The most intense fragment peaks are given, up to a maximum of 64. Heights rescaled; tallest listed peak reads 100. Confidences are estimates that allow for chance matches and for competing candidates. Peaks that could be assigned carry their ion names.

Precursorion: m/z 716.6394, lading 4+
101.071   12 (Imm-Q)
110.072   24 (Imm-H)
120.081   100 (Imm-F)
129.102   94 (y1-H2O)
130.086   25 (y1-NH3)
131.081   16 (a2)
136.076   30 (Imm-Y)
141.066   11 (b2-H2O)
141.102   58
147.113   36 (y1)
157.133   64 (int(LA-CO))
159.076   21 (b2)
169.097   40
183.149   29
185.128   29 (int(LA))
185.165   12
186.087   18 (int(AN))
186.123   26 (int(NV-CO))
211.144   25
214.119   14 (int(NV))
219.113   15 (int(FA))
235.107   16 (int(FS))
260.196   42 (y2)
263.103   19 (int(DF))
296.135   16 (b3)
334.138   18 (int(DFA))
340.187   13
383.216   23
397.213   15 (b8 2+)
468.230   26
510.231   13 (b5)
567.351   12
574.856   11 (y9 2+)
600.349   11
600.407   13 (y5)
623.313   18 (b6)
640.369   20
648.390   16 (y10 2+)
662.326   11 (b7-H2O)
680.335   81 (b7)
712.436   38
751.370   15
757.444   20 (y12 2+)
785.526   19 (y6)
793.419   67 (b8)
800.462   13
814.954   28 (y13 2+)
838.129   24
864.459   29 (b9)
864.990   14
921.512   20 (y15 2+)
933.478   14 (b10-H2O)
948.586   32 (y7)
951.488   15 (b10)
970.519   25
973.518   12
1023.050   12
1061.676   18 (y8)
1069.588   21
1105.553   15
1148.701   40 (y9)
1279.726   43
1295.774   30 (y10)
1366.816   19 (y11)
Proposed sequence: GTHVDLGLASANVDFAFSLYK[Carbamidomethyl]QLVLK (very likely)
Elemental formula: C132H207N33O38
Monoisotopic mass: 2862.5280 Da
Explained intensity: 70%
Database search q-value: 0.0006
Protein match: Alpha-1-antichymotrypsin (SERPINA3, P01011)
Protein positions: 42-67
Neutral mass: 2862.528 Da

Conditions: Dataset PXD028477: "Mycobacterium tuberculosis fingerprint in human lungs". The study's record names Homo sapiens and Mycobacterium tuberculosis H37Rv. Proof-of-concept study testing whether pulmonary tuberculosis can be diagnosed from exhaled breath condensate (EBC) by detecting Mycobacterium tuberculosis lipids, lipoarabinomannan and proteins. Label-free proteomics compared individual EBCs from smear-positive adult TB patients and culture- or smear-positive children with healthy adults, healthy children and adults with bacterial pneumonia, and followed some children during anti-TB treatment. Sample details: material: exhaled breath condensate; extract: total protein, trypsin digest. Digestion: trypsin. Acquisition was done on Q Exactive HF-X.